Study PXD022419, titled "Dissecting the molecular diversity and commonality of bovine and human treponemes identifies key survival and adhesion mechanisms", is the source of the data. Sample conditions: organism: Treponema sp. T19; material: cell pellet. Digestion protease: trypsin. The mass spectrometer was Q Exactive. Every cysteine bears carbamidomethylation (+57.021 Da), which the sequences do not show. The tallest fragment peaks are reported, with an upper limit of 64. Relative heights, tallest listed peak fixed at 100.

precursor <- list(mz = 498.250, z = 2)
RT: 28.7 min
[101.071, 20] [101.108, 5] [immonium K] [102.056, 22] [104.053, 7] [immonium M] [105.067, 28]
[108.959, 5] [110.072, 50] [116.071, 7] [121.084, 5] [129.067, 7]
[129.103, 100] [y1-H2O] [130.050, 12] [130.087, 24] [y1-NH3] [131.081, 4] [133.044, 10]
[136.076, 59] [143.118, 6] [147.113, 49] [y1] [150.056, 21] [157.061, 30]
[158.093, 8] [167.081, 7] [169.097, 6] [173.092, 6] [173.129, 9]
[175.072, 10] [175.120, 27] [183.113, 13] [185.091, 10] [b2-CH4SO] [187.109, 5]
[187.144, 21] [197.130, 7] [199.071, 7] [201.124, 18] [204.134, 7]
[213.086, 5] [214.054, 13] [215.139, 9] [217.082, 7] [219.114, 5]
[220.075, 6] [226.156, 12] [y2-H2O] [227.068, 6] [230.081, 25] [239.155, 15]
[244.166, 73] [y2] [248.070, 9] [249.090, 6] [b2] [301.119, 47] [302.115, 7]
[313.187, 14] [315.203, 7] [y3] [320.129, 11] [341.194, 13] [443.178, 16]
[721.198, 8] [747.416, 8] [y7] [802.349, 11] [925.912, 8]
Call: TM[Oxidation]SMTLAPK
Confidence: tentative, 55%
Not ruled out: TMSM[Oxidation]TLAPK, tentative, 40%
These differ only in where the modification sits.
Neutral mass: 994.485 Da